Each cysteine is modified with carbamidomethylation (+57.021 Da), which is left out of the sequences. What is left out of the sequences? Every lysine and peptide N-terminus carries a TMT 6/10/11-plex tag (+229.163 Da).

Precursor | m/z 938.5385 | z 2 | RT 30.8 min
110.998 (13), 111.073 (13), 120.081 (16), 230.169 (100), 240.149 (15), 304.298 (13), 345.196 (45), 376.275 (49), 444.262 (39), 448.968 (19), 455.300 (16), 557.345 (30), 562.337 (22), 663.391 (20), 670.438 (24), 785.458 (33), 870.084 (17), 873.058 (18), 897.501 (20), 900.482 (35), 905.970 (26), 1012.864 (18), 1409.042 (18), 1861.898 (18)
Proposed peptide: DVILDDLSITGEK
Confidence: 0.99
Next best: -
Modifications: only the fixed ones
Formula: C77[13C]8H144N16[15N]2O28
Calculated mass: 1875.0607 Da
Error: +1.0 ppm
Explained intensity: 62%
Protein's organism: Gallus gallus
Neutral mass: 1875.062 Da
Order not shown by the fragments: L7-I9, G11-E12
Fragment matches:
230.169 → tag ion
345.196 → b1+
376.275 → y1+
444.262 → b2+
557.345 → b3+
562.337 → y3+
663.391 → y4+
670.438 → b4+
785.458 → b5+
900.482 → b6+

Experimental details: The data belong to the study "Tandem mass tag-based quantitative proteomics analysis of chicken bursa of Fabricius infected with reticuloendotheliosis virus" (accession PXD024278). Organism of origin: Gallus gallus. The sample: strain: specific-pathogen-free chicken; material: bursa of Fabricius; fraction: 5. Proteins were cut into peptides with trypsin. Acquisition: HCD on Q Exactive Plus.